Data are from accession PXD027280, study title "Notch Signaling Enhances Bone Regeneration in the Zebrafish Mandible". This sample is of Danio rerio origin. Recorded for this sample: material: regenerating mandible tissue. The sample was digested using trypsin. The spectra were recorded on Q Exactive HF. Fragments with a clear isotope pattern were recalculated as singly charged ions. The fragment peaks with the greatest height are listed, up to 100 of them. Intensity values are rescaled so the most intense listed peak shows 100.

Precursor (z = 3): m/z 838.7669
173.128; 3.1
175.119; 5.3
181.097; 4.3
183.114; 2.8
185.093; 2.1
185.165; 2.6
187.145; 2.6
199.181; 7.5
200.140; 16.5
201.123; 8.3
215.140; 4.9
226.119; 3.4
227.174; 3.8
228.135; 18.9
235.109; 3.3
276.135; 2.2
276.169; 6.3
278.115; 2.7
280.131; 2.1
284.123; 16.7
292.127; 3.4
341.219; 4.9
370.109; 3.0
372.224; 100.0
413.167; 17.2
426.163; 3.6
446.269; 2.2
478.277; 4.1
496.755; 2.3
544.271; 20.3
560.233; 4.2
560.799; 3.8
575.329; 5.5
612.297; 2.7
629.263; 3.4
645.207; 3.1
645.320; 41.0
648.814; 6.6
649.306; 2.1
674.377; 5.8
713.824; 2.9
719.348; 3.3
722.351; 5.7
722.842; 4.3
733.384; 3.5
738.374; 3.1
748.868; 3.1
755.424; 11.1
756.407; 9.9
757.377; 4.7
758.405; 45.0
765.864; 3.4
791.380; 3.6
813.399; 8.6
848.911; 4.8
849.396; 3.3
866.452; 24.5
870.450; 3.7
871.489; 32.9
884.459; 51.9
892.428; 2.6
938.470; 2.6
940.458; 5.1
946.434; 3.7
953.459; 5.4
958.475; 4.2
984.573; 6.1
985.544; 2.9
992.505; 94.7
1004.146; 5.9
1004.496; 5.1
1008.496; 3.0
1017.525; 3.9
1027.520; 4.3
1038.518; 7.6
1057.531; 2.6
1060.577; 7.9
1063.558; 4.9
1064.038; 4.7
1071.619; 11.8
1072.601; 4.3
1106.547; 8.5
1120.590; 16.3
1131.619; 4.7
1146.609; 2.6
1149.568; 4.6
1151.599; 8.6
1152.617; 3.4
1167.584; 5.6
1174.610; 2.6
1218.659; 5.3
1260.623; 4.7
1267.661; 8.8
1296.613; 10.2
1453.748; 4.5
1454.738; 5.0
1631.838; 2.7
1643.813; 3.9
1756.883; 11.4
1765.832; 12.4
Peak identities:
* 187.145 = internal IT-CO
* 199.181 = internal LL-CO
* 200.140 = y2-H2O
* 201.123 = y2-NH3
* 215.140 = internal IT
* 226.119 = internal QP
* 227.174 = internal LL
* 235.109 = internal FS
* 284.123 = internal PGE
* 292.127 = internal YQ
* 372.224 = y4
* 413.167 = internal PGEE
* 544.271 = y6
* 560.233 = internal PGEEF
* 575.329 = b5-H2O
* 645.320 = y7
* 648.814 = b11^2+
* 713.824 = b12-NH3^2+
* 722.351 = b12^2+
* 755.424 = internal PRPIYQ
* 756.407 = b6
* 758.405 = y8
* 765.864 = b13^2+
* 813.399 = b14-H2O^2+
* 866.452 = b7-H2O
* 870.450 = b15-NH3^2+
* 871.489 = y9
* 884.459 = b7
* 984.573 = y10
* 1038.518 = b9
* 1057.531 = y20-H2O^2+
* 1071.619 = y11
* 1149.568 = b10-H2O
* 1167.584 = b10
* 1218.659 = y12
* 1296.613 = b11
* 1643.813 = b14
* 1756.883 = b15
Peptide call: EPRPIYQPGEEFSLLITGDPGAK, firm, 99%
Error: -0.5 ppm
Matched intensity: 59%
Bonds covered: 12 of 22
Protein: Complement C3a, tandem duplicate 6 (c3a.6, A0A0R4IMB2)
Position in protein: 558-580
Taxon: Danio rerio